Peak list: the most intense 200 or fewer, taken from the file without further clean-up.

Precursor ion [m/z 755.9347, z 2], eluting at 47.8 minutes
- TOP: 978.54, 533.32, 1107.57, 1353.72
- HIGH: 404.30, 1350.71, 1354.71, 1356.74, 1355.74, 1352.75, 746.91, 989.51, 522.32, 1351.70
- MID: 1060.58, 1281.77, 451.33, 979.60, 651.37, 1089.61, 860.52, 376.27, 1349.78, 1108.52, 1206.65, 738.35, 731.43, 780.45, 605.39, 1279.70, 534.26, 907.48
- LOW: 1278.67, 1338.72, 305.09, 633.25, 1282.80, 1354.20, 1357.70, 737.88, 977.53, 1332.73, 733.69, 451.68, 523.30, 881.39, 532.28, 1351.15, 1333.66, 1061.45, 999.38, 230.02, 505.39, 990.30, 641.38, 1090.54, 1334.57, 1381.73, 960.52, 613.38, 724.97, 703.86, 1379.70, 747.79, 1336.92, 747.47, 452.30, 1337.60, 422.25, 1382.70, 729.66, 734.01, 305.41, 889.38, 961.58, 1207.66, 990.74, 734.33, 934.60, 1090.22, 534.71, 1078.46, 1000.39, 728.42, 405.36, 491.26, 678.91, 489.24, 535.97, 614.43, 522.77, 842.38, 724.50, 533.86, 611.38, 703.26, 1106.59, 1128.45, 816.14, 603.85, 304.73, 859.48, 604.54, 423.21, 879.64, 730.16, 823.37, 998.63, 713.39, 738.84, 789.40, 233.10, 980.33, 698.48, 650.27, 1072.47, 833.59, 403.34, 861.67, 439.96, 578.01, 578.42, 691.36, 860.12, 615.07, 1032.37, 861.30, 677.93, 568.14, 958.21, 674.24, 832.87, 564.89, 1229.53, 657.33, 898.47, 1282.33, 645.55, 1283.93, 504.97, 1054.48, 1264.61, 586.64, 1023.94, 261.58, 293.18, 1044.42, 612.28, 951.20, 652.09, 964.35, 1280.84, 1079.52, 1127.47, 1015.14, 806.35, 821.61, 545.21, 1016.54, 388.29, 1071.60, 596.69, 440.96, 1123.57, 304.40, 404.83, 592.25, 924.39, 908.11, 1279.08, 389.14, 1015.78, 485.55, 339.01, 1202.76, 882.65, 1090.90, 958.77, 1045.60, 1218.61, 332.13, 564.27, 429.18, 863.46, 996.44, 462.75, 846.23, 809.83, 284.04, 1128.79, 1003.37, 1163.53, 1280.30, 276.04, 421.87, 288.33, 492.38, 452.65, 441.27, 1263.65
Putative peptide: [TMTpro]-VEPTEEAK[TMTpro]
Chance of being right: 99%
Elemental formula: C54[13C]14H113N11[15N]4O22
Calculated monoisotopic mass: 1509.8536 Da
Mass error: +0.8 ppm
Bonds covered: 7 of 7
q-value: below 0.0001
Source protein: DNA-directed RNA polymerase subunit beta' (rpoC, A0ABY3WDV2)
Peak identities: 451.33 -> y(1), 522.32 -> y(2), 651.37 -> y(3), 780.45 -> y(4), 881.39 -> y(5), 978.54 -> y(6), 1107.57 -> y(7), 404.30 -> b(1), 533.32 -> b(2), 731.43 -> b(4), 860.52 -> b(5), 989.51 -> b(6), 1060.58 -> b(7), 960.52 -> y(6)-H2O, 1089.61 -> y(7)-H2O, 613.38 -> b(3)-NH3, 376.27 -> a(1), 746.91 -> precursor-H2O++, 961.58 -> y(6)-H2O isotope, 979.60 -> y(6) isotope, 1061.45 -> b(7) isotope, 1108.52 -> y(7) isotope

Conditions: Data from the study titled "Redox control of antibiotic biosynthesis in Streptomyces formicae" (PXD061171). Sample origin: Streptomyces formicae. Sample details: material: whole-cell biomass; medium: SFM agar; time: 5 days growth. Protease: trypsin. Which instrument and fragmentation? Orbitrap Eclipse and CID. Expect fragment mass errors of up to 0.5 m/z.